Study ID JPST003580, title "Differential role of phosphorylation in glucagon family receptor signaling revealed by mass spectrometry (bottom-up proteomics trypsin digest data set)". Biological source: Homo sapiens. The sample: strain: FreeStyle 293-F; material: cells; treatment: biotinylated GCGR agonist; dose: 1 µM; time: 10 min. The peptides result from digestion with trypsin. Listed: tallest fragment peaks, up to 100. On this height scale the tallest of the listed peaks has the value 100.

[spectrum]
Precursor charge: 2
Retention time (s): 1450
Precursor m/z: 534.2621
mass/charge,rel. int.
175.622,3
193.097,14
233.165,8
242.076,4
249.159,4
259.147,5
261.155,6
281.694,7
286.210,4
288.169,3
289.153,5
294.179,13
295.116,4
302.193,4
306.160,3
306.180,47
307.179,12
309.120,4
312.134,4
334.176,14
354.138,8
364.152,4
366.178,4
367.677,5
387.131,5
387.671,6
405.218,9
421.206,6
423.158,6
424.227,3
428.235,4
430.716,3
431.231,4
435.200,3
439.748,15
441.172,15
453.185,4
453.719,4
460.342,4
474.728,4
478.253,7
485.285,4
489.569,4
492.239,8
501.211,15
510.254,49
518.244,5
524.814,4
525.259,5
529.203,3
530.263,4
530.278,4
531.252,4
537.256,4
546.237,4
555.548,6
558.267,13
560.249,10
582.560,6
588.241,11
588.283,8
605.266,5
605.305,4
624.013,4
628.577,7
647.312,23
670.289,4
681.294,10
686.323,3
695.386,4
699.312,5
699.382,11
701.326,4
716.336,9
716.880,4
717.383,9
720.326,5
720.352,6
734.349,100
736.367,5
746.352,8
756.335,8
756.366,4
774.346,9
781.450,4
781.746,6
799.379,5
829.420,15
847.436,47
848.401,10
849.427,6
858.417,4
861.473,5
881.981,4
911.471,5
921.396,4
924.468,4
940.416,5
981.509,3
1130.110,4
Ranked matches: {"[Carbamidomethyl]-YLSHSEFK": 0.85, "something unlisted": 0.15}
Formula: C49H70N12O15; Monoisotopic mass: 1066.5084 Da; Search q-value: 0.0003; Source protein: Stalled ribosome sensor GCN1 (GCN1, Q92616); Organism: Homo sapiens; Precursor neutral mass: 1066.510 Da
Explained peaks: {"294.179": "y2", "510.254": "y4", "647.312": "y5", "734.349": "y6", "367.677": "y6 2+", "847.436": "y7", "424.227": "y7 2+", "334.176": "b2", "421.206": "b3", "558.267": "b4", "774.346": "b6", "387.671": "b6 2+", "921.396": "b7", "405.218": "y3-H2O", "492.239": "y4-H2O", "716.336": "y6-H2O", "829.420": "y7-H2O", "756.335": "b6-H2O", "193.097": "a1", "306.180": "a2", "525.259": "prec-H2O 2+", "354.138": "internal HSE", "364.152": "internal SEF", "441.172": "internal SHSE", "501.211": "internal HSEF"}